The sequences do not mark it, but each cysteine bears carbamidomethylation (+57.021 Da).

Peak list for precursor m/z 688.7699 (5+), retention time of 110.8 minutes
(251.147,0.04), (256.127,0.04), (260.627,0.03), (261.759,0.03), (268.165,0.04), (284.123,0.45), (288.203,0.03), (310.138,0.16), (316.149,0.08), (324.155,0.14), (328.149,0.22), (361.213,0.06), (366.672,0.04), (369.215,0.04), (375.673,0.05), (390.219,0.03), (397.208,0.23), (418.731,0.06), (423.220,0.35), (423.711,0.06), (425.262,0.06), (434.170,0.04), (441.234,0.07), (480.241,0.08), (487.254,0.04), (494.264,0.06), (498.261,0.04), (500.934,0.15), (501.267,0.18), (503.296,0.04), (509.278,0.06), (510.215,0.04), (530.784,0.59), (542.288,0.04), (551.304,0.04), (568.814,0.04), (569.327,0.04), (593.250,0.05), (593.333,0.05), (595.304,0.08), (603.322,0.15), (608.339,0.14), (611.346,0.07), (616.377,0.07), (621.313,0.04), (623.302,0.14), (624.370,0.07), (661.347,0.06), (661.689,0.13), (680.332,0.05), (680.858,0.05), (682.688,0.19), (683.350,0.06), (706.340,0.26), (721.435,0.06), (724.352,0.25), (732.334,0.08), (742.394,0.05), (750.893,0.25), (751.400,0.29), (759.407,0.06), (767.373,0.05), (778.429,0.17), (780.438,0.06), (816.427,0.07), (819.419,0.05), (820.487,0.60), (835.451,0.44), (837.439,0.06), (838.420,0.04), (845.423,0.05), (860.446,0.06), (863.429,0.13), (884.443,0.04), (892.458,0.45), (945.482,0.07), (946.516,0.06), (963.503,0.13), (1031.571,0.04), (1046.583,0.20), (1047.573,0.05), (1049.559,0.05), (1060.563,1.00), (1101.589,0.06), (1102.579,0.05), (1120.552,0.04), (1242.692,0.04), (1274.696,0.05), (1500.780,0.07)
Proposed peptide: VLGKPEPVPEPVAETLPGEPETLPQGPANAHLR [good, 90%]
Chemical formula: C154H247N41O48; Monoisotopic mass: 3438.8147 Da; Share of listed intensity explained: 65%; Bond coverage: 14 of 32; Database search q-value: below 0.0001; Species: Mus musculus
Fragment ions:
- int. HL, 251.147
- int. PVA, 268.165
- int. PGE, 284.123
- y2, 288.203
- int. PET-H2O, 310.138
- int. PEP, 324.155
- int. PET, 328.149
- b7^2, 361.213
- int. TLPG, 369.215
- int. EPVA, 397.208
- int. PEPV, 423.220
- y3, 425.262
- int. ETLP, 441.234
- y14^3, 500.934
- y14^3 M+1, 501.267
- int. PGEPE, 510.215
- y10^2, 530.784
- y17^3, 595.304
- int. PEPVAE, 623.302
- b6, 624.370
- b7, 721.435
- y14-NH3^2, 742.394
- y14^2, 750.893
- y14^2 M+1, 751.400
- y7, 778.429
- b8, 820.487
- y8, 835.451
- y17^2, 892.458
- y9, 963.503
- b10, 1046.583
- y10, 1060.563
- b12, 1242.692
- y12, 1274.696
- y14, 1500.780

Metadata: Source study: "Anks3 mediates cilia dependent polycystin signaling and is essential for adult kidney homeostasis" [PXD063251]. Organism of origin: Mus musculus. Experimental condition: strain: Pkd1 flox/flox; Pax8rtTA; TetOCre; material: primary kidney cell culture; extract: anti-Anks3 immunoprecipitate, 75 kDa gel band. Proteins were digested with trypsin. The mass spectrometer was Q Exactive Plus.